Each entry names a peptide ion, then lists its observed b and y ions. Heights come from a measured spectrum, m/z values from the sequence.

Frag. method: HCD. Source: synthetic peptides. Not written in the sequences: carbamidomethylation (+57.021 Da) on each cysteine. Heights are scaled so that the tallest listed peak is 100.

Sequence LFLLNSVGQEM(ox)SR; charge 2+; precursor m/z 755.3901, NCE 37
• 175.119;7% = y1
• 261.160;100% = b2
• 262.151;6% = y2
• 374.244;23% = b3
• 409.186;3% = y3
• 487.328;1% = b4
• 538.229;3% = y4
• 666.288;4% = y5
• 723.309;29% = y6
• 822.377;10% = y7
• 909.409;13% = y8
• 1023.452;18% = y9
• 1136.536;9% = y10
• 1249.620;3% = y11

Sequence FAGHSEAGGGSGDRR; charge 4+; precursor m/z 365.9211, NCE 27
• 166.114;25% = y2²⁺
• 175.119;12% = y1
• 219.113;2% = b2
• 324.165;4% = y6²⁺
• 331.220;13% = y2
• 352.675;8% = y7²⁺
• 381.186;23% = y8²⁺
• 395.850;49% = y12³⁺
• 414.857;28% = y13³⁺
• 416.705;32% = y9²⁺
• 438.536;53% = y14³⁺
• 481.226;24% = y10²⁺
• 524.742;100% = y11²⁺

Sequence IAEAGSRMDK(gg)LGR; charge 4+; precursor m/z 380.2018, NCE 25
• 175.119;2% = y1
• 185.128;12% = b2
• 232.140;18% = y2
• 294.185;1% = y4²⁺
• 314.171;2% = b3
• 345.224;12% = y3
• 351.698;1% = y5²⁺
• 359.526;2% = y8³⁺
• 378.533;1% = y9³⁺
• 402.212;2% = y10³⁺
• 468.905;3% = y12³⁺
• 495.269;2% = y7²⁺
• 538.785;17% = y8²⁺
• 567.296;34% = y9²⁺
• 587.362;3% = y4
• 602.814;100% = y10²⁺
• 667.336;14% = y11²⁺
• 702.389;1% = y5